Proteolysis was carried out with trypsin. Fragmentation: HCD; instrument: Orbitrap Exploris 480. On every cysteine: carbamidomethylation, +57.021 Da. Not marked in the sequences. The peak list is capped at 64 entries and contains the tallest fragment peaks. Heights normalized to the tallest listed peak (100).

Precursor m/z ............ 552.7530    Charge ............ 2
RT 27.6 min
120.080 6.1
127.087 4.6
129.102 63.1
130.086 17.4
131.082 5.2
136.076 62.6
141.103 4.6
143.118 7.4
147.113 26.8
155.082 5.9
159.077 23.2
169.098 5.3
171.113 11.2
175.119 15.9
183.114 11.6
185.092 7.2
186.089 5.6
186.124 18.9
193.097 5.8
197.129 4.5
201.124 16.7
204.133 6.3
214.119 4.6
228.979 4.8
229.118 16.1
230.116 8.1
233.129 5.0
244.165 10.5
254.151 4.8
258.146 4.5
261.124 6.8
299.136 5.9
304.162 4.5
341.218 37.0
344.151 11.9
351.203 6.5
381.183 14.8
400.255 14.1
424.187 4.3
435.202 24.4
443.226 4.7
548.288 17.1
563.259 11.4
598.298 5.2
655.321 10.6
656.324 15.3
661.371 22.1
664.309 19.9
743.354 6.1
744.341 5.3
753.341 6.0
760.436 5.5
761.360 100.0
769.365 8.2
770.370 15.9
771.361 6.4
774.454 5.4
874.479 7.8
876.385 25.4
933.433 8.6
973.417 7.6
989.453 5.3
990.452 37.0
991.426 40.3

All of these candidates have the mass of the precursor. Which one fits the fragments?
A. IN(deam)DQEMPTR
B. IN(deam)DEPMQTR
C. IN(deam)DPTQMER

C, sequence IN(deam)DPTQMER. The b and y ion matches total 7 for A, 7 for B and 11 for C.

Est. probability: 99%
Explained peaks:
| m/z | ion |
|---|---|
| 175.12 | y1 |
| 201.12 | a2 |
| 229.12 | b2 |
| 304.16 | y2 |
| 344.15 | b3 |
| 381.18 | y6^2+ |
| 435.20 | y3 |
| 563.26 | y4 |
| 664.31 | y5 |
| 743.35 | y6-H2O |
| 744.34 | y6-NH3 |
| 761.36 | y6 |
| 876.39 | y7 |
| 973.42 | y8-H2O |
| 991.43 | y8 |